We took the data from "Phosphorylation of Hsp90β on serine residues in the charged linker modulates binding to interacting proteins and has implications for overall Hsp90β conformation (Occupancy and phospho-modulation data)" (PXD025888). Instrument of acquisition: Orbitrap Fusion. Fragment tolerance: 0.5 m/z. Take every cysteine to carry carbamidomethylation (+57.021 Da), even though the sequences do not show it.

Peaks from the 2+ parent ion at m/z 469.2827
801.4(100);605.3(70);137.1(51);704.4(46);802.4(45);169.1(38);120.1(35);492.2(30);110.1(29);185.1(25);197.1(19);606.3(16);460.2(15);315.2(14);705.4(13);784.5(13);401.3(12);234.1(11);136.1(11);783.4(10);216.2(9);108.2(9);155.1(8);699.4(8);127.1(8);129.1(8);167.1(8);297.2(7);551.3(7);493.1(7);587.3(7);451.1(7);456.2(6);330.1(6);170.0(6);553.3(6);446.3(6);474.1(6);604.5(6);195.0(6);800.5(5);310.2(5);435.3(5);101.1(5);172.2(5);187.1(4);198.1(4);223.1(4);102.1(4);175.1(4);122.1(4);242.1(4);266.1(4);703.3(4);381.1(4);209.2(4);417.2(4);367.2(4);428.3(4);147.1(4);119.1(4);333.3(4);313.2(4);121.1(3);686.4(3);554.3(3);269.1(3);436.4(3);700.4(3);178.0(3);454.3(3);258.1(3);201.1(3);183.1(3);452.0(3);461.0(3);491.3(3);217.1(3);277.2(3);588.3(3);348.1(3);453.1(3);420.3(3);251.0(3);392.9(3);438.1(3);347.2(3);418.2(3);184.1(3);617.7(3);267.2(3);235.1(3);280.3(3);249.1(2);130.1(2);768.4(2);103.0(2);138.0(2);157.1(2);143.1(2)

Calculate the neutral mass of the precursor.
First m/z − 1.00728, then × 2: 936.551 Da.

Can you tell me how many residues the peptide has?
It contains 8 residues.

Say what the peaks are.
{"185.1": "y1", "348.1": "y2", "492.2": "y4", "605.3": "y5", "704.4": "y6", "801.4": "y7", "401.3": "y7^2+", "234.1": "b2", "333.3": "b3", "446.3": "b4", "167.1": "y1-18", "330.1": "y2-18", "587.3": "y5-18", "686.4": "y6-18", "783.4": "y7-18", "216.2": "b2-18", "315.2": "b3-18", "428.3": "b4-18", "460.2": "parent-18^2+", "136.1": "imm(Y)", "493.1": "y4 isotope", "606.3": "y5 isotope", "705.4": "y6 isotope", "802.4": "y7 isotope"}

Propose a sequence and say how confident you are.
K(+8.01)PVLGSYR(+10.01)
Match probability: 0.99